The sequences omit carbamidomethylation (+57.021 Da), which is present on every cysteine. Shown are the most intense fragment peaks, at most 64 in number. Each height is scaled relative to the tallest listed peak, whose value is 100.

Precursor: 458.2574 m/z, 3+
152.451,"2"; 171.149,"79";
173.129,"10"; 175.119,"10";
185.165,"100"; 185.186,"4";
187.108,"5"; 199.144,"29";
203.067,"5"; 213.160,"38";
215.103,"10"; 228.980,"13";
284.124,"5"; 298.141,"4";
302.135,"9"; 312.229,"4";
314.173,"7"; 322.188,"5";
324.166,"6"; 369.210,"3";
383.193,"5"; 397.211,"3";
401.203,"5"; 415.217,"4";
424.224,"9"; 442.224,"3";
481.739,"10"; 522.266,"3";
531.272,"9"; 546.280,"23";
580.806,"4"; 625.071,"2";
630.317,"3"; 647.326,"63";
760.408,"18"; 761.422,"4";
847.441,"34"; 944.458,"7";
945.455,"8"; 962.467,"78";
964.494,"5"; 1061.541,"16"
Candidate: LVVVDSITSHFR (very high)
Molecular formula: C62H101N17O18
Theoretical neutral mass: 1371.7510 Da
Mass error: -0.5 ppm
Precursor neutral mass: 1371.750 Da
Stretches of unproven order: L1-V2, S9-H10
Fragment ions: 171.149: internal VV-CO | 175.119: y1+ | 185.165: a2+ | 187.108: internal VD-CO | 199.144: internal VV | 203.067: internal DS | 213.160: b2+ | 215.103: internal VD | 284.124: internal VDS-H2O | 302.135: internal VDS | 312.229: b3+ | 314.173: internal VVD | 322.188: y2+ | 324.166: y5++ | 401.203: internal VVDS | 415.217: y7-H2O++ | 424.224: y7++ | 442.224: y3-NH3+ | 481.739: y8++ | 522.266: y9-H2O++ | 531.272: y9++ | 546.280: y4+ | 580.806: y10++ | 647.326: y5+ | 760.408: y6+ | 847.441: y7+ | 944.458: y8-H2O+ | 945.455: y8-NH3+ | 962.467: y8+ | 1061.541: y9+

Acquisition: Recorded for this sample: organism: Metallosphaera javensis; material: whole cells; treatment: none (host monoculture). The protein sample was treated with trypsin for digestion. For these measurements the instrument was Orbitrap Exploris 480 and fragmentation was done by HCD.